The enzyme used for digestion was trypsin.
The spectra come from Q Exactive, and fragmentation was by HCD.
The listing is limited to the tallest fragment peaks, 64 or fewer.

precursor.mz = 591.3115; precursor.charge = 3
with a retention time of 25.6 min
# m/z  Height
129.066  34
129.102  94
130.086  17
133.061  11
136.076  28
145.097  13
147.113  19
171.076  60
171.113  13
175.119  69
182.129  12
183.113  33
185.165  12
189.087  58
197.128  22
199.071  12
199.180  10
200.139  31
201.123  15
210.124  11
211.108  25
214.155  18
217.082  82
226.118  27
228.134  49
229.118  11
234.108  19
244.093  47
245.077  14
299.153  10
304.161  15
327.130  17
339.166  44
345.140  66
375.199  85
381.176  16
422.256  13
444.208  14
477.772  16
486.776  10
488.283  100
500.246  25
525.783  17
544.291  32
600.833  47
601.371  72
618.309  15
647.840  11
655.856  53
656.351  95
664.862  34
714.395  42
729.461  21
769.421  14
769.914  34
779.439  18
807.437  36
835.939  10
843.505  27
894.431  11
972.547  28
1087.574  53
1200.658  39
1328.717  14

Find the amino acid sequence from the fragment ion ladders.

Precursor (3+) at m/z 591.3115: neutral mass 1770.913 Da.

For the y series, read from the C-terminus and start from water plus a proton (19.018):
y1 175.119: +156.101 = R
y2 304.161: +129.042 = E
y3 375.199: +71.038 = A
y4 488.283: +113.084 = L/I
y5 601.371: +113.088 = L/I
y6 729.461: +128.090 = K
y7 843.505: +114.044 = N
y8 972.547: +129.042 = E
y9 1087.574: +115.027 = D
y10 1200.658: +113.084 = L/I
y11 1328.717: +128.059 = Q
From: last y ion; to: whole peptide (MH+); difference: 443.20 = an open gap

b series from the N-terminal end, starting value H+ (1.007):
b2 217.082: +216.075 = a gap that could be D + T, or E + S
b3 345.140: +128.058 = Q
b4 444.208: +99.068 = V

Partial sequence: [216.075 Da]QVQLDENKLLAER. L is written for L/I.

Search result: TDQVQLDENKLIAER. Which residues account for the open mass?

216.075 = TD (calculated 216.075)
Peptide mass: 1770.911 Da (calculated).

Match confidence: 99%
Fragment matches: y1 175.119, a2 189.087, b2-H2O 199.071, QV-CO internal 200.139, LD-CO internal 201.123, b2 217.082, QV internal 228.134, LD internal 229.118, DQ internal 244.093, DE internal 245.077, y2 304.161, b3-H2O 327.130, b3 345.140, y3 375.199, y7^2 422.256, b4 444.208, y8-H2O^2 477.772, y8^2 486.776, y4 488.283, y9^2 544.291, y10^2 600.833, y5 601.371, y11-H2O^2 655.856, y11-NH3^2 656.351, y11^2 664.862, y12^2 714.395, y6 729.461, y13-H2O^2 769.421, y13-NH3^2 769.914, y14^2 835.939, y7 843.505, y8 972.547, y9 1087.574, y10 1200.658, y11 1328.717